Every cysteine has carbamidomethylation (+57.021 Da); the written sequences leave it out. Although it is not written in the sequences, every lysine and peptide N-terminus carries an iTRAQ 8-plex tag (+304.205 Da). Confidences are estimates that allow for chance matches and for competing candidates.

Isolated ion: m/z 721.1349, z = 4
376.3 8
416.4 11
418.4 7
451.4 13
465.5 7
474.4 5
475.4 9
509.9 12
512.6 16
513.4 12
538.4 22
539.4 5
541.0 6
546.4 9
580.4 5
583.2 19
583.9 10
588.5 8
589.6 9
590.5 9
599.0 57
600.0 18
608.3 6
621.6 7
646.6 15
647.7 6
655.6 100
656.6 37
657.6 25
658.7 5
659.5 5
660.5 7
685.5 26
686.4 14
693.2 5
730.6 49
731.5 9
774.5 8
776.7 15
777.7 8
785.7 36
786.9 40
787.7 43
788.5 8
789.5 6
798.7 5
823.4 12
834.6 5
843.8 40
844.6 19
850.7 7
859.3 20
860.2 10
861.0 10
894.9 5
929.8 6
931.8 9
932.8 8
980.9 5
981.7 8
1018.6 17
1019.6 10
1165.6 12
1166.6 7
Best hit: AVANETGAFFFLIN[+0.9840]GPEIM[+15.9949]SK
Confidence in the match: good
Mods: deamidation on N14 and oxidation on M19; Chemical formula: C118[13C]14H205N29[15N]2O38S; Error: -3.0 ppm; Explained intensity: 53%; Bonds covered: 15 of 20; Source protein: Transitional endoplasmic reticulum ATPase (Vcp, P46462); Location: 257-277; Observed mass: 2880.510 Da; Residues whose order the peaks leave open: T6-A8, N14-G15, P16-I18
Explained peaks: 451.4 y1, 538.4 y2, 685.5 y3, 599.0 y8^2+, 655.6 y9^2+, 785.7 y11^2+, 859.3 y12^2+, 376.3 b1, 475.4 b2, 546.4 b3, 660.5 b4, 789.5 b5, 1018.6 b8, 1165.6 b9, 730.6 b11^2+, 786.9 b12^2+, 843.8 b13^2+, 929.8 b15^2+, 834.6 b13-H2O^2+, 539.4 y2 isotope, 686.4 y3 isotope, 1019.6 b8 isotope, 1166.6 b9 isotope

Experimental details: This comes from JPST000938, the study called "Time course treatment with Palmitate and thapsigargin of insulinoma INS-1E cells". The material is from Rattus rattus. Experimental condition: material: INS-1E insulinoma cells; strain: INS-1E. Digested with trypsin. The instrument was LTQ Orbitrap Velos, and the fragmentation method was CID. The fragment scans are low resolution (about ±0.5 m/z).